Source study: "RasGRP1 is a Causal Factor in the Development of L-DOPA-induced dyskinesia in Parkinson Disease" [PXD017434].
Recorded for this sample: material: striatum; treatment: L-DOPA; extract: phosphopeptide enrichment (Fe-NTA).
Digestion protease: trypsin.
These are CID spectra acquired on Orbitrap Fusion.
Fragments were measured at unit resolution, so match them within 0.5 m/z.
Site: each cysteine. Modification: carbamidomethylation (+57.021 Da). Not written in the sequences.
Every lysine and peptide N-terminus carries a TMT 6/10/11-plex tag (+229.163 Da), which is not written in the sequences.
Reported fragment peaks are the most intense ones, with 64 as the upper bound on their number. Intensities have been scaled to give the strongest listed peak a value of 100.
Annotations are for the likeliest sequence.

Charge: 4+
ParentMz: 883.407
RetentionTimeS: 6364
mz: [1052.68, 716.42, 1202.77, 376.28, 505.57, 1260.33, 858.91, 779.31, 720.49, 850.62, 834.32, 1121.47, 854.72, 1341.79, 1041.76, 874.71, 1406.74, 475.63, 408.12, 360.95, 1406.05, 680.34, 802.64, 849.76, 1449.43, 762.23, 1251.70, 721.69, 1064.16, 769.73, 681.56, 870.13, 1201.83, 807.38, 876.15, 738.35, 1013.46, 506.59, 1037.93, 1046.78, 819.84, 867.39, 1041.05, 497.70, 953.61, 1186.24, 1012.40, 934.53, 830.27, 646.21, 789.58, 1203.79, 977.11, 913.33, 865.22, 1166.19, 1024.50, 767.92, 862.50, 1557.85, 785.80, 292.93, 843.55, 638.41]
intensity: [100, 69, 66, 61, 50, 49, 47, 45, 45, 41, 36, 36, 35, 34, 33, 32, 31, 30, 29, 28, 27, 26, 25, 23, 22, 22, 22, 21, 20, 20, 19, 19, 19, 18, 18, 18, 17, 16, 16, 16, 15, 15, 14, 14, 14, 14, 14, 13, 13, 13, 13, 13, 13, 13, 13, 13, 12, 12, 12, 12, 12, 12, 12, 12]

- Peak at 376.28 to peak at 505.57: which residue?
  A residue mass of 129.04, that of glutamate (E), matches the observed gap of 129.29.

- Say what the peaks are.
  376.28 (y1), 505.57 (y2), 720.49 (y4), 360.95 (y4²⁺), 849.76 (y5), 475.63 (b4²⁺), 1046.78 (b5), 716.42 (b9²⁺), 934.53 (b13²⁺), 1202.77 (b17²⁺), 1260.33 (b18²⁺), 1341.79 (b19²⁺), 1121.47 (b16²⁺ or y17²⁺), 1406.05 (y9 or b20²⁺), 858.91 (precursor-H3PO4⁴⁺), 506.59 (y2 M+1), 721.69 (y4 M+1)

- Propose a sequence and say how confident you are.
  #1 AYQKPENAAGS(+79.97)PDEEDYDYESQEK 95%